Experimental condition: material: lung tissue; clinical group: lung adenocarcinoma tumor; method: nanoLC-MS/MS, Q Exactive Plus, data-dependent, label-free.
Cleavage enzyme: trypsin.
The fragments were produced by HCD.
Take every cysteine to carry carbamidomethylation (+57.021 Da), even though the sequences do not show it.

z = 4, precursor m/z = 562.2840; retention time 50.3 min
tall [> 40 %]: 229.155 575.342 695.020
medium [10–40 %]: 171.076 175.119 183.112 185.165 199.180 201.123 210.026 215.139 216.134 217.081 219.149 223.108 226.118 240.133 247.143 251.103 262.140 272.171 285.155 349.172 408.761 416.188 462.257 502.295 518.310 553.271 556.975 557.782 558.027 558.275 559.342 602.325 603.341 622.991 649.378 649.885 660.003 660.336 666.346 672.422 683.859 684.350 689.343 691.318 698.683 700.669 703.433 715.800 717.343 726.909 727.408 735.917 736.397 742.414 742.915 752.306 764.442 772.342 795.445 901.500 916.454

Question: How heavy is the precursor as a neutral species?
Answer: (m/z − 1.00728) × 4 = 2245.107 Da.

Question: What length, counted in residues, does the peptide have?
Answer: 18 residues long.

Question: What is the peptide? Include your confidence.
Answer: YSEKEDKYEEEIKLLSDK [very strong]

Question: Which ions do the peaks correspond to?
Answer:
a(2) 223.108
b(2) 251.103
y(2) 262.140
y(3) 349.172
y(7)++ 408.761
y(4) 462.257
p-H2O++++ 557.782
p-NH3++++ 558.027
p-NH3++++ 13C 558.275
y(5) 575.342
y(10)++ 602.325
y(15)+++ 622.991
y(11)++ 683.859
y(17)+++ 695.020
b(17)+++ 700.669
y(6) 703.433
b(11)++ 715.800
b(6) 752.306
b(12)++ 772.342

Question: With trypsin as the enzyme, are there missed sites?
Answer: Cleavage was missed after K4, K7 and K13, for a total of 3.

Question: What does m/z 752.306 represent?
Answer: m/z 752.306 is labelled b(6), which refers to the first 6 residues (YSEKED), charge 1+.